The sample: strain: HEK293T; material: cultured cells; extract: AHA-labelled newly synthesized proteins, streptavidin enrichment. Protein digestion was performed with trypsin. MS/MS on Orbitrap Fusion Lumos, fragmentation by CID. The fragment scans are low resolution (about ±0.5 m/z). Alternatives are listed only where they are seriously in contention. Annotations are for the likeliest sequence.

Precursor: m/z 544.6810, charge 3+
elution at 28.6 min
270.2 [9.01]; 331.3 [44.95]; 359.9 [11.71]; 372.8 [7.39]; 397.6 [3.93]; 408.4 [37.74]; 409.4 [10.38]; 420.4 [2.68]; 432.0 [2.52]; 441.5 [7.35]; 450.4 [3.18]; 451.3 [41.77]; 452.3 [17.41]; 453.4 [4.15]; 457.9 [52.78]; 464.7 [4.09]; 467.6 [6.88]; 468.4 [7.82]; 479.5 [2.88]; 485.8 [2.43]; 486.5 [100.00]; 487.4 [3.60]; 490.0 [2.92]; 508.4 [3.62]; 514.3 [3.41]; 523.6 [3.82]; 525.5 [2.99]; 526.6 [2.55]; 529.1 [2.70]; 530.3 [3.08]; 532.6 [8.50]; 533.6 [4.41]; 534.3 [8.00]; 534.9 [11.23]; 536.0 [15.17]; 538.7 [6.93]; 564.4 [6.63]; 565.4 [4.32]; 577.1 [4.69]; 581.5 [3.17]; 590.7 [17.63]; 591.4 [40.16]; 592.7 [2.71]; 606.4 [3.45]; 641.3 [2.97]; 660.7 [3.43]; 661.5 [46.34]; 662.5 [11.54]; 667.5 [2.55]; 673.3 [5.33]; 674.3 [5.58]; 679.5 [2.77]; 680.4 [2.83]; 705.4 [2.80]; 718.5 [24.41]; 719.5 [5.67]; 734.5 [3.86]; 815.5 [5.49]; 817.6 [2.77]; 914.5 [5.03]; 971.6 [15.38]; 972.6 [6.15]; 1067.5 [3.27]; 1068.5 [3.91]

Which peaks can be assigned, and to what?
* 451.3 = y(1) +K[TMTpro]
* 564.4 = y(2) +I
* 661.5 = y(3) +P
* 331.3 = y(3)++
* 718.5 = y(4) +G
* 359.9 = y(4)++
* 817.6 = y(5) +V
* 372.8 = b(5)++
* 815.5 = b(6) +A
* 408.4 = b(6)++
* 914.5 = b(7) +V
* 457.9 = b(7)++
* 971.6 = b(8) +G
* 486.5 = b(8)++
* 534.9 = b(9)++ +P
* 591.4 = b(10)++ +I
* 452.3 = y(1) M+1
* 662.5 = y(3) M+1
* 719.5 = y(4) M+1
* 972.6 = b(8) M+1

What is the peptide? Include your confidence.
[TMTpro]-SPAIAAVGPIK[TMTpro] 99%

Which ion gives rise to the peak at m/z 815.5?
The ion at m/z 815.5 is b(6), corresponding to the first 6 residues (SPAIAA), charge 1+.